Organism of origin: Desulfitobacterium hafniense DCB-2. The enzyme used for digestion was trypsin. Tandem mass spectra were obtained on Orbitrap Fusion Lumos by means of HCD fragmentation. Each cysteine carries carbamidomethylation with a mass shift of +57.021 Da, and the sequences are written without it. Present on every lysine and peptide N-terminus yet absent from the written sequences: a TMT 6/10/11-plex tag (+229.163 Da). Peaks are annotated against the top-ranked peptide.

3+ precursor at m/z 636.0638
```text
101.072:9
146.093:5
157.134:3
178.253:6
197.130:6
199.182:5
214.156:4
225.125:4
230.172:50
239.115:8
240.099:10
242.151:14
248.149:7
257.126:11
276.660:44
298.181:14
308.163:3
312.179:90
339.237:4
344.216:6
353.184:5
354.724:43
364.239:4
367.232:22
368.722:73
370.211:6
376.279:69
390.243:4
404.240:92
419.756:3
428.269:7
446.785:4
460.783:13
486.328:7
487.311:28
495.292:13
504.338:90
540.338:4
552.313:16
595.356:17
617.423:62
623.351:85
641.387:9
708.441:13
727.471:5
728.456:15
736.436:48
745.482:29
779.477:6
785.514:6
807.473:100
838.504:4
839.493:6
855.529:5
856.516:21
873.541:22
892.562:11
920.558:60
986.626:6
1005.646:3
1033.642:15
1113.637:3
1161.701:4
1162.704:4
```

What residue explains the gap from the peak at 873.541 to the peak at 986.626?
The peaks are 113.085 apart, matching leucine or isoleucine (L/I) with residue mass 113.084.

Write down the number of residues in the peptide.
13 residues in total.

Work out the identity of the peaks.
y1: 376.279
y2: 504.338
y3: 617.423
y4: 745.482
y5: 873.541
y6: 986.626
b1: 367.232
b2: 495.292
b2^2+: 248.149
b3: 552.313
b3^2+: 276.660
b4: 623.351
b4^2+: 312.179
b5: 736.436
b5^2+: 368.722
b6: 807.473
b6^2+: 404.240
b7: 920.558
b7^2+: 460.783
b8: 1033.642
b9: 1161.701
y2-H2O: 486.328
y2-NH3: 487.311
y4-H2O: 727.471
y4-NH3: 728.456
y5-NH3: 856.516
a1: 339.237
a4: 595.356
a5: 708.441
a6: 779.477
a7: 892.562
a8: 1005.646
int(IQ-CO): 214.156
int(IQ): 242.151
int(QQ): 257.126
int(IQQ): 370.211
imm Q: 101.072
whole tag: 230.172
b9 M+1: 1162.704

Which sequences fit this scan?
* HQGAIALIQQLQK - confident, 99%

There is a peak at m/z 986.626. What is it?
What appears at m/z 986.626 is y6, namely the last 6 residues (IQQLQK), charge 1+.

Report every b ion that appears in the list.
b1, b2, b3, b4, b5, b6, b7, b8 and b9.

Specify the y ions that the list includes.
y1, y2, y3, y4, y5 and y6.

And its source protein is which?
DNA mismatch repair protein MutS domain protein (Dhaf_3595, B8FQS5), residues 526 to 538.